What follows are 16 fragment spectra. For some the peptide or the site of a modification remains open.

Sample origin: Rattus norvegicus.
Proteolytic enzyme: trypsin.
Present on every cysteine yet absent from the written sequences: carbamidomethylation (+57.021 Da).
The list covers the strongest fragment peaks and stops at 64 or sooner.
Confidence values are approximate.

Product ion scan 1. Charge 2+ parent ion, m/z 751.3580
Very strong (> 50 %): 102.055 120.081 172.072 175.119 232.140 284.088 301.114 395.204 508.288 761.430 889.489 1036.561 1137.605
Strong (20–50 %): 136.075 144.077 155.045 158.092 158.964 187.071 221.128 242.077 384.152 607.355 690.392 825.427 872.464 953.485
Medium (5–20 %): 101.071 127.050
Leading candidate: NGETFQAM(+15.99)VLYGR
Est. probability: 0.99
Could also be: n/a
Mods: oxidation on M8
Neutral mass: 1500.701 Da
Peak assignments:
ion	m/z
b2	172.07
y7-CH4SO	761.43
y2	232.14
F immonium	120.08
b3	301.11
y10-CH4SO	1137.61
y3	395.20
y1	175.12
y8-CH4SO	889.49
E immonium	102.06
y4	508.29
b3-NH3	284.09
y9-CH4SO	1036.56
y6-CH4SO	690.39
a2	144.08
Y immonium	136.08
y7	825.43
y8	953.49
y5	607.36
int. GE	187.07
b4-H2O	384.15
b2-NH3	155.05
y1-NH3	158.09
Q immonium	101.07

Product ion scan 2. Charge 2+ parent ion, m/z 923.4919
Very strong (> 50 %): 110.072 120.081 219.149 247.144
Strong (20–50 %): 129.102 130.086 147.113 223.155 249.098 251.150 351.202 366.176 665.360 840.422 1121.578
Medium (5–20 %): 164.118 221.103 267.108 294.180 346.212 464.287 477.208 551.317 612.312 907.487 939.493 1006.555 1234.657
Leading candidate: VFVEHIDVLENSLGFK
Est. probability: 0.99
Could also be: n/a
Mods: none
Species: Rattus norvegicus
Neutral mass: 1844.969 Da
Peak assignments:
ion	m/z
b2	247.14
F immonium	120.08
H immonium	110.07
a2	219.15
y3	351.20
y1	147.11
y1-H2O	129.10
y1-NH3	130.09
y10	1121.58
b7	840.42
int. EH-H2O	249.10
int. VEH	366.18
int. HI	251.15
y6	665.36
int. HI-CO	223.16
b5	612.31
y4	464.29
y5	551.32
y2	294.18
int. EH	267.11
y8	907.49
b3	346.21
y11	1234.66
y9	1006.56
b8	939.49

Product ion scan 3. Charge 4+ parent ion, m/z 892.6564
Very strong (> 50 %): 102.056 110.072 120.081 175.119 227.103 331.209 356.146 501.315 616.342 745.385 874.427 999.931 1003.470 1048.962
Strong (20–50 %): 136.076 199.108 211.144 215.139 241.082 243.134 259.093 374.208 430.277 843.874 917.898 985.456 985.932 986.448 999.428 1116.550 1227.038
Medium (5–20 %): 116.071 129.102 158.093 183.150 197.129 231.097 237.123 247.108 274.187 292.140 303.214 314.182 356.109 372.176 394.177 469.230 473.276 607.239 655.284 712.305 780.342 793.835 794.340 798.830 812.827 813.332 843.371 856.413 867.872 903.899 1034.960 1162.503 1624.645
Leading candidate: YTFPGHFTDSCSSHPLYVPEELEEEDAVGVR
Est. probability: 0.90
Could also be: n/a
Mods: only the fixed ones
Neutral mass: 3566.596 Da
Peak assignments:
ion	m/z
y3	331.21
y8	874.43
y5	501.32
y1	175.12
int. PE	227.10
y7	745.39
int. PEE	356.15
y9	1003.47
b17++ 13C	999.93
H immonium	110.07
E immonium	102.06
y6	616.34
b18++	1048.96
F immonium	120.08
b17++	999.43
int. PLY	374.21
y4	430.28
Y immonium	136.08
int. EE-H2O	241.08
int. PE-CO	199.11
int. EE	259.09
b16++	917.90
int. PL	211.14
int. EL	243.13
y9-NH3	986.45
y10	1116.55
int. EL-CO	215.14
y9-H2O	985.46
b14++ 13C	813.33
int. PL-CO	183.15
b14++	812.83
y3-NH3	314.18
b14	1624.65
y1-NH3	158.09
y2	274.19
b2-H2O	247.11
int. VP	197.13
a2	237.12
y8-H2O	856.41
int. PGH	292.14
int. EE-CO	231.10
int. EEL	372.18
b3-H2O	394.18
int. PLYV	473.28
int. PEEL	469.23
int. PGHFTD	655.28

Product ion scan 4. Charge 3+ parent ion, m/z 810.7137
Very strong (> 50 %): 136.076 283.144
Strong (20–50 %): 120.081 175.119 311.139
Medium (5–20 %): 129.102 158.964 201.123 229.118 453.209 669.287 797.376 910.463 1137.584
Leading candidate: YFVEYDGGNTFNILKTDYDR
Est. probability: 0.90
Could also be: n/a
Mods: none
Neutral mass: 2429.119 Da
Peak assignments:
ion	m/z
Y immonium	136.08
a2	283.14
F immonium	120.08
b2	311.14
y1	175.12
y5	669.29
y7	910.46
y3	453.21
y6	797.38
int. VE	229.12
int. VE-CO	201.12
y9	1137.58

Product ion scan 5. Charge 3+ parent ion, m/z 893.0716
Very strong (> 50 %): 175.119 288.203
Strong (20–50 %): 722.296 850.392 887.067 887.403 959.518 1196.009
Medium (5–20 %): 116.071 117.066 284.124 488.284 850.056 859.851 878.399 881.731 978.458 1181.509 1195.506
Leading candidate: no reliable match
Neutral mass: 2676.193 Da

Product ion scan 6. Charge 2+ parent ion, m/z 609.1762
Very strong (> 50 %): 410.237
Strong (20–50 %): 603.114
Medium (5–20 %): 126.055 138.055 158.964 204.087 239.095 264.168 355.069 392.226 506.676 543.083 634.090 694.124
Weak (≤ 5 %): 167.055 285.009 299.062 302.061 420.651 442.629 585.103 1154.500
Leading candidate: none found
Neutral mass: 1216.338 Da

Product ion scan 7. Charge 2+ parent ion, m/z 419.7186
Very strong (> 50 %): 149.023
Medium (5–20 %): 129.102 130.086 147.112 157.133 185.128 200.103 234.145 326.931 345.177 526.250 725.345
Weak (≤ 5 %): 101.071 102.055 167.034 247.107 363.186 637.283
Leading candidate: LAQYESK
Est. probability: 0.95
Could also be: n/a
Mods: none
Species: Rattus norvegicus
Neutral mass: 837.423 Da
Peak assignments:
ion	m/z
a2	157.13
y2	234.15
y1-H2O	129.10
y3-H2O	345.18
y1	147.11
y6	725.35
y4	526.25
y1-NH3	130.09
b2	185.13
Q immonium	101.07
E immonium	102.06
y5-NH3	637.28
y3	363.19

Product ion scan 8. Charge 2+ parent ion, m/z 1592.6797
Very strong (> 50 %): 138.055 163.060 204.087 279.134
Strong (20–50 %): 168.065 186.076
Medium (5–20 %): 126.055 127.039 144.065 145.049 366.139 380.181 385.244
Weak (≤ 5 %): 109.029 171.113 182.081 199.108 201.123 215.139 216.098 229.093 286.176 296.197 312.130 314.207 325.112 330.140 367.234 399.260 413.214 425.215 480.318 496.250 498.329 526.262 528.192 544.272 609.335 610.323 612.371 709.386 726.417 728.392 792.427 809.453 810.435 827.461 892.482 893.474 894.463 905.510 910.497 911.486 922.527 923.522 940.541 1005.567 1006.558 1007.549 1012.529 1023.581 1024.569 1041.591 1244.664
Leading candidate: unassigned
Neutral mass: 3183.345 Da

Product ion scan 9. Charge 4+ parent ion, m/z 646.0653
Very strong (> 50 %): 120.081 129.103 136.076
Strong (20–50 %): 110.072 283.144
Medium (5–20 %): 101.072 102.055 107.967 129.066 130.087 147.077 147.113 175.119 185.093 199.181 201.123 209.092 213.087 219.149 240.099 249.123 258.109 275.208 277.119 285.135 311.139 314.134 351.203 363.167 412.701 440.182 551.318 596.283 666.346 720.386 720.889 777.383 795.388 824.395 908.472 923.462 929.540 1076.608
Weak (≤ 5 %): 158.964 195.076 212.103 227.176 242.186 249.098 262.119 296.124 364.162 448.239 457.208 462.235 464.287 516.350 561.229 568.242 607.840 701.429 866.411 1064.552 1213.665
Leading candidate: YFEQPDTFNPEHFLDANGALKK
Est. probability: 0.99
Could also be: n/a
Mods: none
Neutral mass: 2580.232 Da
Peak assignments:
ion	m/z
F immonium	120.08
Y immonium	136.08
y1-H2O	129.10
a2	283.14
H immonium	110.07
int. GA	129.07
y1	147.11
b2	311.14
int. PD	213.09
E immonium	102.06
int. PDT	314.13
y1-NH3	130.09
y2	275.21
int. EQ-H2O	240.10
y13++ 13C	720.89
y13++	720.39
int. PD-CO	185.09
int. FE	277.12
y9	929.54
b3	440.18
Q immonium	101.07
int. TFN	363.17
int. TF	249.12
y10	1076.61
int. HF	285.14
int. EQ	258.11
int. NP	212.10
y12+++	448.24
int. PEH	364.16
y7	701.43
y11	1213.67
int. FN	262.12
int. PDT-H2O	296.12
int. LK	242.19
y5	516.35
b4	568.24

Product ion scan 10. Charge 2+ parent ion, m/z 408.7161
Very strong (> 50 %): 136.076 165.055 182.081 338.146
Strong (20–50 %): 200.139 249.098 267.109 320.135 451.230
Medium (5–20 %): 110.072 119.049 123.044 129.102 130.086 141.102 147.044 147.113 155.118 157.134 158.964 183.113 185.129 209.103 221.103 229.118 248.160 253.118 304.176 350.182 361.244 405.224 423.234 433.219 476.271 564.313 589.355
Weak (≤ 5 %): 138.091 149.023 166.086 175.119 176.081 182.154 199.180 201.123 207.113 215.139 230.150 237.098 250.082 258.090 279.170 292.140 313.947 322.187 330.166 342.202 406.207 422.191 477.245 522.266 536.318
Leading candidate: no reliable match
Neutral mass: 815.418 Da

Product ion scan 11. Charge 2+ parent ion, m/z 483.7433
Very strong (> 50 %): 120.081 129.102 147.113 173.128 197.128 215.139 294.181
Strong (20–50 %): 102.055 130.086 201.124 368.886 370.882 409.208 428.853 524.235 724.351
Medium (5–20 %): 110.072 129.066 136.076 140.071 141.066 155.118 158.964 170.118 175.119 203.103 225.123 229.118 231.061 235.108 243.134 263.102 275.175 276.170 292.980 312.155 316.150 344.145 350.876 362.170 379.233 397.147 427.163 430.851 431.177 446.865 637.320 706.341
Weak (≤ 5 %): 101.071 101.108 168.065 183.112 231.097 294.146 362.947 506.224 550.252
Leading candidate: ELSLDDFK
Est. probability: 0.98
Could also be: n/a
Mods: none
Species: Rattus norvegicus
Neutral mass: 965.472 Da
Peak assignments:
ion	m/z
y2	294.18
a2	215.14
int. LS-CO	173.13
F immonium	120.08
y1-H2O	129.10
y1	147.11
y4	524.24
y6	724.35
y1-NH3	130.09
int. LS	201.12
a1	102.06
y3	409.21
int. SLDD	431.18
b2-H2O	225.12
y5	637.32
int. SLD	316.15
int. DF-CO	235.11
b3-H2O	312.16
y2-H2O	276.17
int. LDD	344.15
b2	243.13
int. DD	231.06
int. LD	229.12
int. DF	263.10
y6-H2O	706.34
y4-H2O	506.22
int. LS-H2O	183.11
K immonium	101.11

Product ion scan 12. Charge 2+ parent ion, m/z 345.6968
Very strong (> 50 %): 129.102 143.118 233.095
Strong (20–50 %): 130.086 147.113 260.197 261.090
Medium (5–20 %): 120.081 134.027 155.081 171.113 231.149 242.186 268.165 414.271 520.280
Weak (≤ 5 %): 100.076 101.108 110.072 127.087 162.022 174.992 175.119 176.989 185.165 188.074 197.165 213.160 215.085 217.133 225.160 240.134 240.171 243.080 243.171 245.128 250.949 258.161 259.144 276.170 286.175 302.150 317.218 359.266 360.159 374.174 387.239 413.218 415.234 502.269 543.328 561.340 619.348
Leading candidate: no confident match
Neutral mass: 689.379 Da

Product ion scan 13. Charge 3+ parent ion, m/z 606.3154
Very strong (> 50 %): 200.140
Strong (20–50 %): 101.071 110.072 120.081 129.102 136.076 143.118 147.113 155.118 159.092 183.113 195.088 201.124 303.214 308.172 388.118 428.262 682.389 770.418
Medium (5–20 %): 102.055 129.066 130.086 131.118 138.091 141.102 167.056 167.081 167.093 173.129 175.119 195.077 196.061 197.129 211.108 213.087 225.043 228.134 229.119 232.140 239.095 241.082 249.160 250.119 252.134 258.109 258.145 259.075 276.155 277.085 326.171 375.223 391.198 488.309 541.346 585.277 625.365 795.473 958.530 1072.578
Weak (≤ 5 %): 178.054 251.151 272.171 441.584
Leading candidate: NLQEM(+15.99)LNYIGHIVEK
Est. probability: 0.99
Could also be: n/a
Mods: oxidation on M5
Species: Rattus norvegicus
Neutral mass: 1815.924 Da
Peak assignments:
ion	m/z
a2	200.14
Y immonium	136.08
y1-H2O	129.10
int. IGH	308.17
H immonium	110.07
y6	682.39
Q immonium	101.07
y1	147.11
y2-H2O	258.15
b2	228.13
y1-NH3	130.09
y4	488.31
y7	795.47
y2	276.16
y3	375.22
y8	958.53
y5	625.37
E immonium	102.06
y9	1072.58
b2-NH3	211.11
int. LNY	391.20

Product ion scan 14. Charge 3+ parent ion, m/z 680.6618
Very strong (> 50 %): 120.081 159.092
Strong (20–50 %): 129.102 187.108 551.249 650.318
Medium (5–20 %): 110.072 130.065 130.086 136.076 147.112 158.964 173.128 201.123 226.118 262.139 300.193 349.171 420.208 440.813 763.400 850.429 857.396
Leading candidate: no peptide assigned
Neutral mass: 2038.964 Da

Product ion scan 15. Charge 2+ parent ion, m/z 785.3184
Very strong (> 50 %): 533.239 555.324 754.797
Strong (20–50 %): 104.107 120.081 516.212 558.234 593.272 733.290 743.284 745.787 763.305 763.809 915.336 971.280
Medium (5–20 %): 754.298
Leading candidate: unassigned
Neutral mass: 1568.622 Da

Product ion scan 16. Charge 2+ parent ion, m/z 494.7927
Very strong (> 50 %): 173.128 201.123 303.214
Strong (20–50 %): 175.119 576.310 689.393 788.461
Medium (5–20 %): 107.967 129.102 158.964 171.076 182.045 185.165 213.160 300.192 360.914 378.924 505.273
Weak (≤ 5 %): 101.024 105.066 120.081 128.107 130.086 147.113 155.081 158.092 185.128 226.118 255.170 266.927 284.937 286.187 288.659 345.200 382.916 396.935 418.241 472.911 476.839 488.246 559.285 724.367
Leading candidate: not identified
Neutral mass: 987.571 Da